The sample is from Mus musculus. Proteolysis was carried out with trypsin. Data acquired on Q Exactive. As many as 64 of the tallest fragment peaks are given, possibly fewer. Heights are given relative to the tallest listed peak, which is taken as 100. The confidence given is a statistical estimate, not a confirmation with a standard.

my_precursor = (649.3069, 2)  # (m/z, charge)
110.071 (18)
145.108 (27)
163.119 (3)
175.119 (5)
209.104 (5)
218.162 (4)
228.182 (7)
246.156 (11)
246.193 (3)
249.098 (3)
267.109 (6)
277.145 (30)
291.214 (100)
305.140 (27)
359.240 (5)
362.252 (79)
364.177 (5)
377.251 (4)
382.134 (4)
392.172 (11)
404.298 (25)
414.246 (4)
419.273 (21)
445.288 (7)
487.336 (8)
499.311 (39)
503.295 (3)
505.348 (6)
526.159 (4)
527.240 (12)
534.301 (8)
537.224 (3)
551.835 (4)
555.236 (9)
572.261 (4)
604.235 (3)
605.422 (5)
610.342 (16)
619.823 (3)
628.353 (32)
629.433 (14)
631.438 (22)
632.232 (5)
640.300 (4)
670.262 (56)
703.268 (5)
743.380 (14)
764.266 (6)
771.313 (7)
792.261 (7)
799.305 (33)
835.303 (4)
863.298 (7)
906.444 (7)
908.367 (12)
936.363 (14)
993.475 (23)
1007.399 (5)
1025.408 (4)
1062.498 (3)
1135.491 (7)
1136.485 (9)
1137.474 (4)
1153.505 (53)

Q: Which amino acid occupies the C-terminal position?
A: Lysine [K].

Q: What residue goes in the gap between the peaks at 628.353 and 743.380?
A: With a residue mass of 115.027, aspartate (D) matches the gap of 115.027.

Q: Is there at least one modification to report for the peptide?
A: Affirmative: an iTRAQ 4-plex tag on the N-terminus, carbamidomethylation on C1 and an iTRAQ 4-plex tag on K8.

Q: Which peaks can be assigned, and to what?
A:
291.214  y1 +K(itraq4)
362.252  y2 +A
499.311  y3 +H
628.353  y4 +E
743.380  y5 +D
906.444  y6 +Y
993.475  y7 +S
305.140  b1 +(itraq4)-C(cam)
392.172  b2 +S
555.236  b3 +Y
670.262  b4 +D
799.305  b5 +E
936.363  b6 +H
1007.399  b7 +A
610.342  y4-H2O
537.224  b3-H2O
277.145  a1
364.177  a2
527.240  a3
771.313  a5
908.367  a6
640.300  precursor-H2O++
209.104  int. HA
249.098  int. EH-H2O
267.109  int. EH
382.134  int. DEH
110.071  Imm-H
145.108  cleaved tag

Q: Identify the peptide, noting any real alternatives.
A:
1. (itraq4)-C(cam)SYDEHAK(itraq4): confident

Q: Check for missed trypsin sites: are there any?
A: None were missed.

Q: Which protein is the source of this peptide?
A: Albumin (Alb, P07724), residues 58 to 65.